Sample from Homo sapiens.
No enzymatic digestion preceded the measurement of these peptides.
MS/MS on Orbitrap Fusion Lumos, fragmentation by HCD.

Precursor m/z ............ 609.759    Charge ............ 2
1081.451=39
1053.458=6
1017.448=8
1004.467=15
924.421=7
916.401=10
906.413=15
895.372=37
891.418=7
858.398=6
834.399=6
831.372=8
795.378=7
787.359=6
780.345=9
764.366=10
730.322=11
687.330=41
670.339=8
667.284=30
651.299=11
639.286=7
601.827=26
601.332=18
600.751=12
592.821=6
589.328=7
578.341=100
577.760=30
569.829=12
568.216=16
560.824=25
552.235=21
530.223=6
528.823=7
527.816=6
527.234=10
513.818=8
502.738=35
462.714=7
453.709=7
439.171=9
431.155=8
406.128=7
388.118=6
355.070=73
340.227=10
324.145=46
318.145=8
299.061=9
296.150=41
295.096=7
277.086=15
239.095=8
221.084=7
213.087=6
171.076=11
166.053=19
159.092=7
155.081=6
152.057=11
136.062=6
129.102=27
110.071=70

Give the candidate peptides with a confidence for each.
  HWDEVKEEM(+15.99) | confident

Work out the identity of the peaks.
| m/z | ion |
|---|---|
| 110.071 | immonium H |
| 159.092 | immonium W |
| 166.053 | y1 |
| 277.086 | y2-H2O |
| 295.096 | y2 |
| 296.150 | a2 |
| 324.145 | b2 |
| 406.128 | y3-H2O |
| 431.155 | internal WDE |
| 439.171 | b3 |
| 453.709 | b7-H2O++ |
| 462.714 | b7++ |
| 527.234 | b8++ |
| 530.223 | internal WDEV |
| 552.235 | y4 |
| 568.216 | b4 |
| 577.760 | p-CH4SO++ |
| 600.751 | p-H2O++ |
| 639.286 | a5 |
| 651.299 | y5 |
| 667.284 | b5 |
| 780.345 | y6 |
| 795.378 | b6 |
| 831.372 | y7-CH4SO |
| 895.372 | y7 |
| 906.413 | b7-H2O |
| 924.421 | b7 |
| 1017.448 | y8-CH4SO |
| 1053.458 | b8 |
| 1081.451 | y8 |

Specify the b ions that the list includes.
b2, b3, b4, b5, b6, b7 and b8.

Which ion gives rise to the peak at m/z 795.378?
m/z 795.378 is identified as b6, representing the first 6 residues (HWDEVK), charge 1+.

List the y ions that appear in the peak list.
y1, y2, y4, y5, y6, y7 and y8.

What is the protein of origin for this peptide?
MAP kinase-activated protein kinase 3 (MAPKAPK3, Q16644), residues 327 to 335.